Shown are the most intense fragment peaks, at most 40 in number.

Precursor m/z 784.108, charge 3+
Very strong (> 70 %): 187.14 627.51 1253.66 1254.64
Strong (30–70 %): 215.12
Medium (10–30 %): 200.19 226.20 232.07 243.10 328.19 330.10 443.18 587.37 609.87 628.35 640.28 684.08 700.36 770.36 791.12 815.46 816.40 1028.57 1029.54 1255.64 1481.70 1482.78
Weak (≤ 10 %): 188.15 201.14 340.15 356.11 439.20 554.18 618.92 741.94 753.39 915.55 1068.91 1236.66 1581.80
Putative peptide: TILSNQIVDIPQNVDINLKGR (high)
Elemental formula: C102H176N30O33 | Theoretical neutral mass: 2349.3016 Da | Bonds covered: 11 of 20 | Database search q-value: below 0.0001 | Order not shown by the fragments: T1-I2, S4-I7, P11-Q12, N13-V14, N17-K19, G20-R21
Fragment assignments:
232.07: y2
587.37: y5
700.36: y6
815.46: y7
1028.57: y9
1253.66: y11
627.51: y11++
684.08: y12++
1481.70: y13
791.12: y14++
1068.91: y19++
215.12: b2
328.19: b3
770.36: b7
1236.66: y11-NH3
640.28: b6-NH3
753.39: b7-NH3
187.14: a2
816.40: y7 iso1
1029.54: y9 iso1
1482.78: y13 iso1

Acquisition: The specimen is from Xenopus laevis. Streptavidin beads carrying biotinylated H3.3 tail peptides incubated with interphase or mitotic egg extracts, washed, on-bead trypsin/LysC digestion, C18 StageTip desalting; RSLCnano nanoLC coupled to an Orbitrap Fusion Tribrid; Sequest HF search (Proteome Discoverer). Conditions of this sample: material: egg extract; extract: biotinylated H3.3 N-terminal tail peptide pull-down, streptavidin beads. Cleaved with trypsin. How were the ions fragmented? By HCD. Expect fragment mass errors of up to 0.5 m/z.